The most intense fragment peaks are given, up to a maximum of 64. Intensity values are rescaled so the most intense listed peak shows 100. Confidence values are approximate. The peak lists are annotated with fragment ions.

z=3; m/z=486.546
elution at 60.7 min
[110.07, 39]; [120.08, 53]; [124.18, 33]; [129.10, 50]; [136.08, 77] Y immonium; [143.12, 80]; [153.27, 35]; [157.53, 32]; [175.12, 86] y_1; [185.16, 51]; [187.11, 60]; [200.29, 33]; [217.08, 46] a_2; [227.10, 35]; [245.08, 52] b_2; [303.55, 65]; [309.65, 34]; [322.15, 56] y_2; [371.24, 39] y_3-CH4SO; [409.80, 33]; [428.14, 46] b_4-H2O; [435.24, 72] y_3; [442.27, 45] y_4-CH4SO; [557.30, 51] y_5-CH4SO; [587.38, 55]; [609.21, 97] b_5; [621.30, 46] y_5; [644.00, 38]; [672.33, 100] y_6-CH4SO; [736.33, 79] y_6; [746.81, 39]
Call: DESNYLDDALM(+15.99)R (very strong)
Formula: C59H92N16O25S | Explained intensity: 54% | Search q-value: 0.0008 | Protein match: Annexin A4 (ANXA4, P13214) | Residues: 161-172 | Protein's organism: Bos taurus | Observed mass: 1456.616 Da

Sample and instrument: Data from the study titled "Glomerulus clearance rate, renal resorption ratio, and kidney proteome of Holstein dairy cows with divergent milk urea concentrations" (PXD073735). The analysed material came from Bos taurus. Recorded for this sample: strain: German Holstein; material: kidney cortex and medulla; medium: total mixed ration, 15% crude protein. Digestion of the proteins employed trypsin. Spectrometer: Q Exactive HF.